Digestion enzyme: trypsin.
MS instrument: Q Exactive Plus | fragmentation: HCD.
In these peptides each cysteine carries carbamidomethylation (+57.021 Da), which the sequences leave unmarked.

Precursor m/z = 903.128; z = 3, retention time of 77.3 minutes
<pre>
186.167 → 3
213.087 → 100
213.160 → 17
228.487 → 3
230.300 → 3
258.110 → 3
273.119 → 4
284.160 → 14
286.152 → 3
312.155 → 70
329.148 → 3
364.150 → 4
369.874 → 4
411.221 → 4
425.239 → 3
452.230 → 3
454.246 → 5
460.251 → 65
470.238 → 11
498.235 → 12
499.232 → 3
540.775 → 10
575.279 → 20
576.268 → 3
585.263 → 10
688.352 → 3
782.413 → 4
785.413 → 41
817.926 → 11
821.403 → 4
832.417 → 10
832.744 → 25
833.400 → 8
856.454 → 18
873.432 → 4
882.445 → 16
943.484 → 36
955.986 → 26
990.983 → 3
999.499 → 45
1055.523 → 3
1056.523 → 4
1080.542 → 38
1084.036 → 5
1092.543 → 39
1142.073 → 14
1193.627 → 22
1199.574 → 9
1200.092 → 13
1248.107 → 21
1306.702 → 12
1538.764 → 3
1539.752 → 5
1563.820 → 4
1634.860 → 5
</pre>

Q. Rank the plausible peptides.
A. VLPDVWSFEAEQILHSAPLN(deam)GLDR, confident

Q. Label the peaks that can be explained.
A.
y4: 460.251
y5: 575.279
y6: 688.352
y7: 785.413
y8: 856.454
y9: 943.484
y10: 1080.542
y10^2: 540.775
y11: 1193.627
y12: 1306.702
y14: 1563.820
y14^2: 782.413
y15: 1634.860
y15^2: 817.926
y16^2: 882.445
y17^2: 955.986
y18^2: 999.499
y19^2: 1092.543
y20^2: 1142.073
y21^2: 1199.574
y22^2: 1248.107
y22^3: 832.417
b2: 213.160
b4: 425.239
y2-NH3: 273.119
y16-H2O^2: 873.432
y18-NH3^2: 990.983
y19-NH3^2: 1084.036
b9-H2O: 1055.523
int PD: 213.087
int EQ: 258.110
int VW: 286.152
int PDV: 312.155
int AEQ: 329.148
int SFE: 364.150
int PDVW: 498.235
int PDVWS: 585.263
y22^3 iso1: 832.744
b9-H2O iso1: 1056.523